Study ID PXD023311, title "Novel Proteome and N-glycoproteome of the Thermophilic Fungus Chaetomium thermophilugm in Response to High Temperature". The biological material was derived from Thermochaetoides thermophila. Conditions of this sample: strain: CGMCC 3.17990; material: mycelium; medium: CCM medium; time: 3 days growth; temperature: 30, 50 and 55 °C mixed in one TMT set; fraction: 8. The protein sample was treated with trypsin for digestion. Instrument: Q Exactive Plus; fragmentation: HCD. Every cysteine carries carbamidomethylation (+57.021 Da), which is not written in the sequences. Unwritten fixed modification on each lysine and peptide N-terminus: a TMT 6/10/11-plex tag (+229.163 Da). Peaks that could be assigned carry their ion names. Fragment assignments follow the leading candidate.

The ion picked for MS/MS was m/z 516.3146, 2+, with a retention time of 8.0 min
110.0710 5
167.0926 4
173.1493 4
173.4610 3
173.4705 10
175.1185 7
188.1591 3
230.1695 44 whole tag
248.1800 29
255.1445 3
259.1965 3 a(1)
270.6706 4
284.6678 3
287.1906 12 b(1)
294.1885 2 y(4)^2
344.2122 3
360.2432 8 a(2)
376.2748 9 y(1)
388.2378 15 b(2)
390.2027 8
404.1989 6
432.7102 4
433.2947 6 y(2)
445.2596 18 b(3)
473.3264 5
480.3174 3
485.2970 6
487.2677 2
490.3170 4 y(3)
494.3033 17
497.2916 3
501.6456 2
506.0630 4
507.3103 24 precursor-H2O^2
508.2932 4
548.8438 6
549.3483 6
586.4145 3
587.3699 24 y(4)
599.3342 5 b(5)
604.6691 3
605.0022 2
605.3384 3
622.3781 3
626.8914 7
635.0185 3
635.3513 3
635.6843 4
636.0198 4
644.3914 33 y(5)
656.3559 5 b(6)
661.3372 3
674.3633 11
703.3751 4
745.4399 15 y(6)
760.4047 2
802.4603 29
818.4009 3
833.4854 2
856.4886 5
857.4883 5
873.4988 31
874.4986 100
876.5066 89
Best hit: GTGPGGK (99%)
Mods: only the fixed ones; Chemical formula: C39[13C]8H80N10[15N]2O13; Mass error: -2.9 ppm; Cleavages seen: 6 of 6; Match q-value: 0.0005; Precursor neutral mass: 1030.615 Da